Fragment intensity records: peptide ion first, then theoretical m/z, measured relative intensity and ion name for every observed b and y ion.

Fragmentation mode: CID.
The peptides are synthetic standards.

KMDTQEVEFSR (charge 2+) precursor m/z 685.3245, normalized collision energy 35
260.143 | 6% [b2]
262.151 | 6% [y2]
375.170 | 20% [b3]
409.219 | 37% [y3]
476.217 | 5% [b4]
498.243 | 3% [y8++]
538.262 | 41% [y4]
555.757 | 3% [y9++]
604.276 | 5% [b5]
621.277 | 5% [y10++]
637.330 | 48% [y5]
733.319 | 11% [b6]
766.373 | 48% [y6]
832.387 | 14% [b7]
894.432 | 35% [y7]
961.430 | 22% [b8]
995.479 | 81% [y8]
1108.498 | 7% [b9]
1110.506 | 100% [y9]
1195.530 | 6% [b10]
1241.547 | 91% [y10]

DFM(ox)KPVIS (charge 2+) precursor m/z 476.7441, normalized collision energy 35
219.134 | 10% [y2]
263.103 | 13% [b2]
345.696 | 4% [y6++]
367.681 | 3% [b6++]
410.138 | 73% [b3]
415.255 | 16% [y4]
419.231 | 10% [y7++]
424.223 | 100% [b7++]
538.233 | 2% [b4]
543.350 | 17% [y5]
690.385 | 37% [y6]
734.354 | 33% [b6]
847.438 | 45% [b7]

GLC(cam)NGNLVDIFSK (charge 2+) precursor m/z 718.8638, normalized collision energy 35
234.145 | 6% [y2]
331.143 | 8% [b3]
381.213 | 41% [y3]
445.186 | 4% [b4]
494.297 | 16% [y4]
502.208 | 2% [b5]
553.796 | 1% [y10++]
609.324 | 52% [y5]
616.251 | 6% [b6]
633.811 | 100% [y11++]
690.353 | 17% [y12++]
708.393 | 31% [y6]
729.335 | 4% [b7]
821.477 | 17% [y7]
828.403 | 10% [b8]
935.520 | 10% [y8]
943.430 | 9% [b9]
992.541 | 20% [y9]
1056.514 | 25% [b10]
1106.584 | 27% [y10]
1203.583 | 11% [b11]
1266.615 | 4% [y11]
1290.615 | 4% [b12]